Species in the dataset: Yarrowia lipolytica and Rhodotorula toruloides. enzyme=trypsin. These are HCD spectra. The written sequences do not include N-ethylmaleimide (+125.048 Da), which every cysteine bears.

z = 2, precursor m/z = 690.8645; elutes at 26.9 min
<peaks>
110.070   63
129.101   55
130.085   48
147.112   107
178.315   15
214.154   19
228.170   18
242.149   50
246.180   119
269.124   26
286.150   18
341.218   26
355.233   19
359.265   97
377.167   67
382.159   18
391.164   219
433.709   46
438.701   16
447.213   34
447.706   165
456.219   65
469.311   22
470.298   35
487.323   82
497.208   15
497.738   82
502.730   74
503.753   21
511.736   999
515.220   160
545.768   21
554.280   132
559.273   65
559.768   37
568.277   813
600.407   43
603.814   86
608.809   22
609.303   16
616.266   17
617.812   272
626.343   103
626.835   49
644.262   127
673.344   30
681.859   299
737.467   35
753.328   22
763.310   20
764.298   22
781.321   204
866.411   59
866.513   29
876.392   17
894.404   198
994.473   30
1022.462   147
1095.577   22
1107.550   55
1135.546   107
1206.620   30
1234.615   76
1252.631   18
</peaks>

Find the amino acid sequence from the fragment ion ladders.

The precursor ion (m/z 690.8645, charge 2+) has a neutral mass of 1379.714 Da.

y-ion ladder, read starting at the C-terminus, from H2O plus a proton (19.018):
y1 147.112: +128.094 = K
y2 246.180: +99.068 = V
y3 359.265: +113.085 = L/I
y4 487.323: +128.058 = Q
y5 600.407: +113.084 = L/I
y6 737.467: +137.060 = H
y7 866.513: +129.046 = E
y9 1095.577: +229.064 = a gap (could be D + N, in either order)
Mass difference, last y ion to MH+: 285.14 = a gap (could be E + R, or V + W, in either order)

b ions, from the N-terminus, starting at a proton (1.007):
b2 286.150: +285.143 = a gap (could be E + R, or V + W, in either order)
b4 515.220: +229.070 = a gap (could be D + N, in either order)
b5 644.262: +129.042 = E
b6 781.321: +137.059 = H
b7 894.404: +113.083 = L/I
b8 1022.462: +128.058 = Q
b9 1135.546: +113.084 = L/I
b10 1234.615: +99.069 = V
(MH+ - H2O) less the final b ion: 128.10 = K

Putting the steps together: [285.143][229.070]EHLQLVK. This is not a full sequence. L = Leu or Ile.

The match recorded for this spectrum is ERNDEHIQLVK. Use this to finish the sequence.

285.143 Da is ER, whose residues add up to 285.144.
229.070 Da is ND, whose residues add up to 229.070.
Calculated mass 1379.716 Da; observed 1379.714 Da.

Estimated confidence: 99%
Fragment assignments:
  110.07 H immonium
  129.10 y1-H2O
  130.09 y1-NH3
  147.11 y1
  214.15 int IQ-CO
  228.17 y2-H2O
  242.15 int IQ
  246.18 y2
  269.12 b2-NH3
  286.15 b2
  341.22 int QLV
  355.23 int IQL
  359.27 y3
  382.16 b6-H2O²⁺
  391.16 b6²⁺
  438.70 b7-H2O²⁺
  447.71 b7²⁺
  469.31 y4-H2O
  470.30 y4-NH3
  487.32 y4
  497.21 b4-H2O
  502.73 b8-H2O²⁺
  511.74 b8²⁺
  515.22 b4
  559.27 b9-H2O²⁺
  559.77 b9-NH3²⁺
  568.28 b9²⁺
  600.41 y5
  608.81 b10-H2O²⁺
  609.30 b10-NH3²⁺
  616.27 a5
  617.81 b10²⁺
  626.34 y10²⁺
  644.26 b5
  681.86 precursor-H2O²⁺
  737.47 y6
  753.33 a6
  763.31 b6-H2O
  764.30 b6-NH3
  781.32 b6
  866.41 a7
  866.51 y7
  876.39 b7-H2O
  894.40 b7
  994.47 a8
  1022.46 b8
  1095.58 y9
  1107.55 a9
  1135.55 b9
  1206.62 a10
  1234.62 b10